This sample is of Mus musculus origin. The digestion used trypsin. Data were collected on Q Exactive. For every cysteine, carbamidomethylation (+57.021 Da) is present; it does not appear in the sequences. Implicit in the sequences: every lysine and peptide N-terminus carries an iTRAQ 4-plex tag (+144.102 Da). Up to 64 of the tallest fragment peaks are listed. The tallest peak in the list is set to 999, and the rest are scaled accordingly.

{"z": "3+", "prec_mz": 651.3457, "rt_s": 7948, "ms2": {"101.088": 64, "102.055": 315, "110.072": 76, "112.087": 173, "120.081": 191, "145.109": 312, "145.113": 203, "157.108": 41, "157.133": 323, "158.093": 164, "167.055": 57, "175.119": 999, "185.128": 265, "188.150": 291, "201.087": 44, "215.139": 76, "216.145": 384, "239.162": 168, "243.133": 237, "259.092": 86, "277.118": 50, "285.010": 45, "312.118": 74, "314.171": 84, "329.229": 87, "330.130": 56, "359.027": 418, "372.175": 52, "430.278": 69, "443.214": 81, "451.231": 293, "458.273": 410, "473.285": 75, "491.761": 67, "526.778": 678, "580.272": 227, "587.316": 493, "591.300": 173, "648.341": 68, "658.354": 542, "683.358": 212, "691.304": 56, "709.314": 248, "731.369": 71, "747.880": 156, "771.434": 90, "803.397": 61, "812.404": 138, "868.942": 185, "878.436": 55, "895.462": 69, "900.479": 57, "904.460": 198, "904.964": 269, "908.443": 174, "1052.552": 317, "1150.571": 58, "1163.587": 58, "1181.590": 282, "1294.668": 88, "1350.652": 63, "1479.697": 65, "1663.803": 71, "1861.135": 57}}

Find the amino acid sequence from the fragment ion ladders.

Precursor record: m/z 651.3457 | charge 3+ | neutral mass 1951.015 Da.

Series: y; read from: C-terminus; start: water plus a proton (19.018):
y1 175.119: +156.101 = R
y3 451.231: +276.112 = a mass that would fit E + F
y4 580.272: +129.041 = E
y5 709.314: +129.042 = E
y7 1052.552: +343.238 = a mass that would fit A + K(+144.10)
y8 1181.590: +129.038 = E
y9 1294.668: +113.078 = L/I
Subtracting the last y ion from MH+: 657.35 = a gap, left open

b fragments, read from the N-terminus, starting with one proton (1.007):
b1 216.145: +215.138 = A with the terminal +144.10
b2 329.229: +113.084 = L/I
b3 458.273: +129.044 = E
b4 587.316: +129.043 = E
b5 658.354: +71.038 = A
b6 771.434: +113.080 = L/I
b7 900.479: +129.045 = E

Result: ALEEALE[343.238]EE[276.112]R, incomplete where a mass is shown. Read L as L or I.

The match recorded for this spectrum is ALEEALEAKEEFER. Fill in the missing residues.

AK(itraq4) weighs 343.234, for the gap of 343.238.
FE weighs 276.111, for the gap of 276.112.
The peptide's calculated mass is 1951.014 Da.

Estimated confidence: 99%
Fragment assignments:
- y1, 175.119
- y3, 451.231
- y4, 580.272
- y5, 709.314
- y7, 1052.552
- y7²⁺, 526.778
- y8, 1181.590
- y8²⁺, 591.300
- y9, 1294.668
- y10²⁺, 683.358
- y11²⁺, 747.880
- y12²⁺, 812.404
- y13²⁺, 868.942
- b1, 216.145
- b2, 329.229
- b3, 458.273
- b4, 587.316
- b5, 658.354
- b6, 771.434
- b7, 900.479
- y1-H2O, 157.108
- y1-NH3, 158.093
- y5-H2O, 691.304
- y8-H2O, 1163.587
- y12-H2O²⁺, 803.397
- a1, 188.150
- a3, 430.278
- internal AL-CO, 157.133
- internal AL, 185.128
- internal EA, 201.087
- internal LE-CO, 215.139
- internal LE, 243.133
- internal EE, 259.092
- internal EF, 277.118
- internal EEA-H2O, 312.118
- internal EAL, 314.171
- internal EEA, 330.130
- internal LEE, 372.175
- internal LEEA, 443.214
- internal EAK, 473.285
- imm. E, 102.055
- imm. R-NH3, 112.087
- imm. F, 120.081
- cleaved tag, 145.109